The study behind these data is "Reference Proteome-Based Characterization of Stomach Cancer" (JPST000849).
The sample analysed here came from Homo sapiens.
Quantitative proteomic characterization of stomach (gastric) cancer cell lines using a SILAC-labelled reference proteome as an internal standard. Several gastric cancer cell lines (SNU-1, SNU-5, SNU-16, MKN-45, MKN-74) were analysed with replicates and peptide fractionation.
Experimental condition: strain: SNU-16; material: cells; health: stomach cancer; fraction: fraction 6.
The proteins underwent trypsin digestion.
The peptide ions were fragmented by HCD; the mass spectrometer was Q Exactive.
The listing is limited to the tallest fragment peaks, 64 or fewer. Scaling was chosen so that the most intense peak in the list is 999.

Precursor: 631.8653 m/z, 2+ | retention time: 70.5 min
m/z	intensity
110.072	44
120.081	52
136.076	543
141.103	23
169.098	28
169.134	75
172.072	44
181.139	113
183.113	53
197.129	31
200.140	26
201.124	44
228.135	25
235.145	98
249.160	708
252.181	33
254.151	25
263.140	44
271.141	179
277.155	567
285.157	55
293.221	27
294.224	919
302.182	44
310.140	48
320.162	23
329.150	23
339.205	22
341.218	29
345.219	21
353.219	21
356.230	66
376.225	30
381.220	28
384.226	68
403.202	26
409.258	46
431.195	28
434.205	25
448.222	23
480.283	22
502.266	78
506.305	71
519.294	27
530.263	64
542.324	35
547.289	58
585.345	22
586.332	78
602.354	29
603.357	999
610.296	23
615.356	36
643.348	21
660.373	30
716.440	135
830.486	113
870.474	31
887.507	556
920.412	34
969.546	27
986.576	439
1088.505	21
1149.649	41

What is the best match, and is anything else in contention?
* IYVGNLPPDIR(+6.02) (99%)

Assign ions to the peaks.
136.076 (imm(Y)); 172.072 (int(GN)); 181.139 (y1); 200.140 (int(NL-CO)); 228.135 (int(NL)); 235.145 (int(YV-CO)); 249.160 (a2); 263.140 (int(YV)); 271.141 (int(VGN)); 277.155 (b2); 285.157 (int(GNL)); 294.224 (y2); 302.182 (y5++); 310.140 (int(PPD)); 320.162 (int(YVG)); 376.225 (b3); 384.226 (int(VGNL)); 434.205 (int(YVGN)); 506.305 (y4); 519.294 (a5); 530.263 (b5-NH3); 547.289 (b5); 585.345 (y5-H2O); 586.332 (y5-NH3); 603.357 (y5); 643.348 (b6-NH3); 660.373 (b6); 716.440 (y6); 830.486 (y7); 870.474 (y8-NH3); 887.507 (y8); 969.546 (y9-NH3); 986.576 (y9); 1149.649 (y10)

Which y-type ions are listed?
y1, y2, y4, y5, y6, y7, y8, y9 and y10.

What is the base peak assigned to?
The peak at m/z 603.357 is assigned to y5, which represents the last 5 residues (PPDIR), charge 1+.